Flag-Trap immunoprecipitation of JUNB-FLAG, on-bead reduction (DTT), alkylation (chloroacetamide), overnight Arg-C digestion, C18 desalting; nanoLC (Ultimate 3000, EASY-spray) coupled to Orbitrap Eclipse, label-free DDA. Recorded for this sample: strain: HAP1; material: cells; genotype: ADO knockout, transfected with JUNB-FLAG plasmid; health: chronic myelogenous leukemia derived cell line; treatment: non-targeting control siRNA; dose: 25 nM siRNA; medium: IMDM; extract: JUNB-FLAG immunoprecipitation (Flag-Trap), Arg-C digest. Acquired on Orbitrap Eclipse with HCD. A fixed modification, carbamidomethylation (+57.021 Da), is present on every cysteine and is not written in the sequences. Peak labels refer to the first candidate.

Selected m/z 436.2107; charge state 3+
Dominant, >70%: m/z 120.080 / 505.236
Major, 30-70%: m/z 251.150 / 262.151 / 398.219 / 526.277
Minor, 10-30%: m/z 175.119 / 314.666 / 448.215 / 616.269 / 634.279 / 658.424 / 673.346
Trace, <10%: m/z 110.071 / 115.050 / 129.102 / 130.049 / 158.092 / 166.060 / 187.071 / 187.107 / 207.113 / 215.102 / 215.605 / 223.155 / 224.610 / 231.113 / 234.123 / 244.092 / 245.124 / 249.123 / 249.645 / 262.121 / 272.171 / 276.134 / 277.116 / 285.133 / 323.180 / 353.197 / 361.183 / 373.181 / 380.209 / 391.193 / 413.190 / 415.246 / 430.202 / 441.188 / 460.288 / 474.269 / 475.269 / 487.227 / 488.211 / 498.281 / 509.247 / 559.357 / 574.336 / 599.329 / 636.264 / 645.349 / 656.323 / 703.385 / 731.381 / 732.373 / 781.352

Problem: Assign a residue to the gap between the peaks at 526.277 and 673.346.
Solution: They sit 147.069 apart, and that matches phenylalanine (F) (residue mass 147.068).

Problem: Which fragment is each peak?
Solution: y1 +R = 175.119; y2 +S = 262.151; y3 +E = 391.193; y4 +G = 448.215; y4^2 = 224.610; y5 +G = 505.236; y6 +E = 634.279; y7 +F = 781.352; b2 +LH = 251.150; b3 +F = 398.219; b4 +Q = 526.277; b5 +F = 673.346; y1-NH3 = 158.092; y2-NH3 = 245.124; y3-H2O = 373.181; y4-H2O = 430.202; y4-H2O^2 = 215.605; y5-H2O = 487.227; y5-NH3 = 488.211; y6-H2O = 616.269; b3-H2O = 380.209; b4-NH3 = 509.247; b5-NH3 = 656.323; a2 = 223.155; a4 = 498.281; a5 = 645.349; int GG = 115.050; int EG = 187.071; int EGG = 244.092; int FE-CO = 249.123; int FQ = 276.134; int FE = 277.116; int HF = 285.133; int HFQ = 413.190; immonium H = 110.071; immonium F = 120.080

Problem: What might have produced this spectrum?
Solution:
1) LHFQFEGGESR (confident)

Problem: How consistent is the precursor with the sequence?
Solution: Calculated m/z: 436.2107; error: +0.1 ppm.

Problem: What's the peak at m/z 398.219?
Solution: The ion observed at m/z 398.219 is b3. It represents the first 3 residues (LHF), charge 1+.

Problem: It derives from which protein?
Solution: Poly(ADP-ribose) glycohydrolase (PARG, Q86W56), residues 366 to 376.

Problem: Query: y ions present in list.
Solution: y1, y2, y3, y4, y5, y6 and y7.